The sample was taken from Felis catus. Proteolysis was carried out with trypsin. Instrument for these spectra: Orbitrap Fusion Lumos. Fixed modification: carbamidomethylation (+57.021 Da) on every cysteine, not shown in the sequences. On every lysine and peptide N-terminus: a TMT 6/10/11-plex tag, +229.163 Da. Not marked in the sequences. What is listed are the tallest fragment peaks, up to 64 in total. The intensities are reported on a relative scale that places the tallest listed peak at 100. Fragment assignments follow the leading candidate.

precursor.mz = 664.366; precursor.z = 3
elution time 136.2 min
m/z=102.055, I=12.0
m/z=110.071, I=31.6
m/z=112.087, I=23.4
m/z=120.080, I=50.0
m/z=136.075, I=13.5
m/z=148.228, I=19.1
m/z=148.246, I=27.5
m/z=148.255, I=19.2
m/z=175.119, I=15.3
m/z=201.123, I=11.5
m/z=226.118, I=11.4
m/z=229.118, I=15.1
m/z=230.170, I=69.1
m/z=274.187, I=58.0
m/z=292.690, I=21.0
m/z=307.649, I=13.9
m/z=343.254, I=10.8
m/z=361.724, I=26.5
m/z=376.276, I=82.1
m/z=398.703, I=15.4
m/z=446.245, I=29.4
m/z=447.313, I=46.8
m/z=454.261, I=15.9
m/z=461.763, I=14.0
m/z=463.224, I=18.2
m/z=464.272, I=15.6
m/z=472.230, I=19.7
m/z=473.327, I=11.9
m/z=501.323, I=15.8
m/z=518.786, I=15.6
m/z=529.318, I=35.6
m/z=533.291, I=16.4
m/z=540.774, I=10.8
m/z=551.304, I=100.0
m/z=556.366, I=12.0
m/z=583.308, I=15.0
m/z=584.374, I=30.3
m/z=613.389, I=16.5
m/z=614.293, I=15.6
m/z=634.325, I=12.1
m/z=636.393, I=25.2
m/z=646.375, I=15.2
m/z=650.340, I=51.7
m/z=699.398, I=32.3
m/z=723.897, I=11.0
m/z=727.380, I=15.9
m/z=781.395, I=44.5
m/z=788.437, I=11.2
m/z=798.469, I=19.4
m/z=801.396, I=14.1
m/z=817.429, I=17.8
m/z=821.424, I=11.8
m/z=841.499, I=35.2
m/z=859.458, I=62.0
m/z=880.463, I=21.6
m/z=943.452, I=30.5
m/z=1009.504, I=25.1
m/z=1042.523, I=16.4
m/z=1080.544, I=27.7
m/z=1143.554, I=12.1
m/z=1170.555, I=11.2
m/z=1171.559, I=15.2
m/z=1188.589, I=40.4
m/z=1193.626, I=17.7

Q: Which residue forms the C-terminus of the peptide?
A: It is lysine (K).

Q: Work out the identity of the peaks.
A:
y1: 376.276
y2: 447.313
y3: 584.374
y3++: 292.690
y4: 699.398
y5: 798.469
b2: 446.245
b4: 634.325
b5: 781.395
b6: 880.463
b7: 1009.504
b8: 1080.544
b9: 1193.626
immonium E: 102.055
immonium H: 110.071
immonium F: 120.080
tag ion: 230.170

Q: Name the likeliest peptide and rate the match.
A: TN[Deamidated]STFVEALVDHAK
Posterior probability: 0.98

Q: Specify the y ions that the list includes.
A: y1, y2, y3, y4 and y5.

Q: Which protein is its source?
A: Prosaposin (PSAP, A0ABI7YHN0), residues 261 to 274.